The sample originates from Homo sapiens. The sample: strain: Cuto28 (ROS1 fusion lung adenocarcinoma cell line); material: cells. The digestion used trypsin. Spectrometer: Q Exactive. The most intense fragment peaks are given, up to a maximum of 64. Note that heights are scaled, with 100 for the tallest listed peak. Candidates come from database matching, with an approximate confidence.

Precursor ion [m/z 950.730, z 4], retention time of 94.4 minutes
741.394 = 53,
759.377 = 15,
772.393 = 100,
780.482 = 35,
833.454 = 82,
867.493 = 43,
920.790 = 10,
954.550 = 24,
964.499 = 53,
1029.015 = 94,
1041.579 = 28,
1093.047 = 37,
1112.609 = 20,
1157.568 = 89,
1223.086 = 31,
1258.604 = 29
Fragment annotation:
b11++	1029.015
b13++	1157.568
b8++	833.454
b6++	741.394
b10++	964.499
b12++	1093.047
y4	780.482
b14++	1223.086
b15++	1258.604
y7	1041.579
y6	954.550
y8	1112.609
Ranked matches:
- (+304.21)-EK(+304.21)LC(+57.02)Y(+79.97)VALDFEQEMATAASSSSLEK(+304.21) (prob. 98%)
Calculated mass: 3798.8919 Da
Matched intensity: 77%
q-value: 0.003
Measured neutral mass: 3798.891 Da